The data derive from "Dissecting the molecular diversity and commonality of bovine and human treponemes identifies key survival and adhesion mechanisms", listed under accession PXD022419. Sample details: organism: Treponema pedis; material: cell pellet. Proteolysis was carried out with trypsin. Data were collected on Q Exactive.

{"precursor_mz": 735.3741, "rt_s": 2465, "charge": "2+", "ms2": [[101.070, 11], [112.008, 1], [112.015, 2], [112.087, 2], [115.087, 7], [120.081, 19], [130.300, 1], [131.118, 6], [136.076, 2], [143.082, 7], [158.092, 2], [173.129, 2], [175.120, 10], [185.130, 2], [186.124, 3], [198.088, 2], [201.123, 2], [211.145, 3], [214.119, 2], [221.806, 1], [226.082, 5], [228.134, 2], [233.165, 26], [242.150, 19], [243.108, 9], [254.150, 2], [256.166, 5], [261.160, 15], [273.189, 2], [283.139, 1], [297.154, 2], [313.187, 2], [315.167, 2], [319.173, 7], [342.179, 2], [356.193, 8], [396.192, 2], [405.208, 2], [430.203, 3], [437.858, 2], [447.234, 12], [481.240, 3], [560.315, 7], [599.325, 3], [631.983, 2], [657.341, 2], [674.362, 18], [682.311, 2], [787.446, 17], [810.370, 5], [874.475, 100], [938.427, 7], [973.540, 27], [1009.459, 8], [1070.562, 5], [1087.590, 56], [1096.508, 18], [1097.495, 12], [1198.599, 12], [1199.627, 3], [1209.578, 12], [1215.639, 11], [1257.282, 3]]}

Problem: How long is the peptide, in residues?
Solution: Residues: 12.

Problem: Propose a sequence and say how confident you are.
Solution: LFLSAQQNYTER (99%)

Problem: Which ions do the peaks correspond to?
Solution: 101.070 (imm(Q)), 112.087 (imm(R-NH3)), 120.081 (imm(F)), 136.076 (imm(Y)), 158.092 (y1-NH3), 175.120 (y1), 233.165 (a2), 261.160 (b2), 405.208 (y3), 682.311 (y5), 810.370 (y6), 938.427 (y7), 1009.459 (y8), 1096.508 (y9), 1209.578 (y10)
Likely interfering peptide: AALQNVSLNIQSGR (2+, m/z 735.91): 143.082 (b2), 256.166 (b3), 319.173 (y3), 560.315 (y5), 874.475 (y8), 973.540 (y9), 1215.639 (y11)